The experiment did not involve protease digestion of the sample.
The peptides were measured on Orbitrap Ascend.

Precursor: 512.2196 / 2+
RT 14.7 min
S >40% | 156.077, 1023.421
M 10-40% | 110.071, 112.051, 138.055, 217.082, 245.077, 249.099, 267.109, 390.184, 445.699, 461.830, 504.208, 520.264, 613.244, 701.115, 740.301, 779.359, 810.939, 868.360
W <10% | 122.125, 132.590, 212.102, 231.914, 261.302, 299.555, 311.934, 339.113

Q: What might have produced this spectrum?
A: DEMQHVQH, highly likely

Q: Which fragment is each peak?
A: 156.077 -> y1; 245.077 -> b2; 217.082 -> a2; 110.071 -> immonium H; 779.359 -> y6; 520.264 -> y4; 868.360 -> b7; 445.699 -> y7-H2O²⁺; 267.109 -> y2-NH3; 390.184 -> y6²⁺; 740.301 -> b6

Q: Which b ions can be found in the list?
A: b2, b6 and b7.

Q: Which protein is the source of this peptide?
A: N-acetyltransferase ESCO2 (ESCO2, Q56NI9), residues 403 to 410.

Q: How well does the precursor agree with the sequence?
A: The m/z calculates to 512.2193, so the error is +0.7 ppm.

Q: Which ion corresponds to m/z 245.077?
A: m/z 245.077: b2, the first 2 residues (DE), charge 1+.